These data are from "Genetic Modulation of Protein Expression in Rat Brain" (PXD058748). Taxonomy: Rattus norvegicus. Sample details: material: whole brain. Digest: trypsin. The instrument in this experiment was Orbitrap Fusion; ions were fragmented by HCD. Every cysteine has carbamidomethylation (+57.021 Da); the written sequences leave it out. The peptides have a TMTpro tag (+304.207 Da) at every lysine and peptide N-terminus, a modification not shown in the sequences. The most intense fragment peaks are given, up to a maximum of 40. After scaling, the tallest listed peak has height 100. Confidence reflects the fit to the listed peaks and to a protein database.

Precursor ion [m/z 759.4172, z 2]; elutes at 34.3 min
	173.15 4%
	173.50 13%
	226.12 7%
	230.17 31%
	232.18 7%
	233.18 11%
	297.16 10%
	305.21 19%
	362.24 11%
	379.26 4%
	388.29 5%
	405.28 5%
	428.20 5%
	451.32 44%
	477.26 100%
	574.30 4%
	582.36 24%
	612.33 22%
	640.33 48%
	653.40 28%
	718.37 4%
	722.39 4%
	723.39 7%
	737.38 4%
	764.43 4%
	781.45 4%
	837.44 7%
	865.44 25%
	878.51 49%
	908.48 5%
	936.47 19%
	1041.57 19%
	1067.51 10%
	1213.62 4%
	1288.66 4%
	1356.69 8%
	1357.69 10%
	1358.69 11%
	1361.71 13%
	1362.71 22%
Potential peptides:
1. GDYPQAMK [almost certain, 99%]
Molecular formula: C55[13C]14H110N12[15N]4O19S
Theoretical neutral mass: 1516.8205 Da
Protein match: Stress-induced-phosphoprotein 1 (Stip1, O35814)
Protein positions: 374-381
Observed mass: 1516.820 Da
Fragment matches: 451.32 y1 | 582.36 y2 | 653.40 y3 | 781.45 y4 | 878.51 y5 | 1041.57 y6 | 362.24 b1 | 477.26 b2 | 640.33 b3 | 737.38 b4 | 865.44 b5 | 936.47 b6 | 1067.51 b7 | 764.43 y4-NH3 | 612.33 a3 | 837.44 a5 | 908.48 a6 | 226.12 internal PQ | 297.16 internal PQA | 428.20 internal PQAM | 305.21 intact tag